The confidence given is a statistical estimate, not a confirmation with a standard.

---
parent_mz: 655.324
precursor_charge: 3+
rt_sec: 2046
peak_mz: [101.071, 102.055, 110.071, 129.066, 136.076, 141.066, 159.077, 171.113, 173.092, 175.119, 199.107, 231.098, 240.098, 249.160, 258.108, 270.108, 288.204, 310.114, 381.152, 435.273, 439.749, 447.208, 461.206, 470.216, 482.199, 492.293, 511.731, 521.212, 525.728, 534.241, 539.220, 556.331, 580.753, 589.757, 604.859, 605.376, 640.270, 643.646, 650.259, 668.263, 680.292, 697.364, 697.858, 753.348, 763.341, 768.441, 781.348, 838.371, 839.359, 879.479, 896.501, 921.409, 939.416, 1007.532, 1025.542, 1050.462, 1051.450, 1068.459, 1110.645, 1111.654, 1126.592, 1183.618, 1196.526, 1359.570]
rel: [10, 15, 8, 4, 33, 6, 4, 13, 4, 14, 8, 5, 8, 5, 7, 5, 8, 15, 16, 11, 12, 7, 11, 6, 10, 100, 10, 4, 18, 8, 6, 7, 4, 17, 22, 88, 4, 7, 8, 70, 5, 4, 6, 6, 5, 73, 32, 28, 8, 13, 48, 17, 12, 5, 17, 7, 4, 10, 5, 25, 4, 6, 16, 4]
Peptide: DGHATGEIGTEQYIGFLR 99%
Molecular formula: C86H130N24O29
Theoretical neutral mass: 1962.9436 Da
Share of listed intensity explained: 83%
Backbone bonds with an ion: 15 of 17
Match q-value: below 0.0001
Taxon: Cellulophaga lytica
Marked peaks: 101.071 -> imm Q; 102.055 -> imm E; 110.071 -> imm H; 136.076 -> imm Y; 141.066 -> internal TG-H2O; 159.077 -> internal TG; 171.113 -> internal IG; 173.092 -> internal AT; 175.119 -> y(1); 231.098 -> internal TE; 240.098 -> internal EQ-H2O; 258.108 -> internal EQ; 288.204 -> y(2); 310.114 -> b(3); 381.152 -> b(4); 435.273 -> y(3); 461.206 -> b(10)-H2O 2+; 470.216 -> b(10) 2+; 482.199 -> b(5); 492.293 -> y(4); 521.212 -> b(6)-H2O; 525.728 -> b(11)-H2O 2+; 539.220 -> b(6); 589.757 -> b(12)-H2O 2+; 605.376 -> y(5); 640.270 -> a(7); 650.259 -> b(7)-H2O; 668.263 -> b(7); 680.292 -> b(13) 2+; 763.341 -> b(8)-H2O; 768.441 -> y(6); 781.348 -> b(8); 838.371 -> b(9); 879.479 -> y(7)-NH3; 896.501 -> y(7); 921.409 -> b(10)-H2O; 939.416 -> b(10); 1007.532 -> y(8)-H2O; 1025.542 -> y(8); 1068.459 -> b(11); 1126.592 -> y(9); 1183.618 -> y(10); 1196.526 -> b(12); 1359.570 -> b(13)

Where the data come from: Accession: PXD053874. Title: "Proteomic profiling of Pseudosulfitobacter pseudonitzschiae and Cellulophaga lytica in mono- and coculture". The study's record names Cellulophaga lytica and Pseudosulfitobacter pseudonitzschiae. Recorded for this sample: material: cells from agar colonies; medium: RMAR agar (1.2% agar). Protein cleavage by trypsin. Note that the data were acquired on Orbitrap Exploris 480 with HCD fragmentation.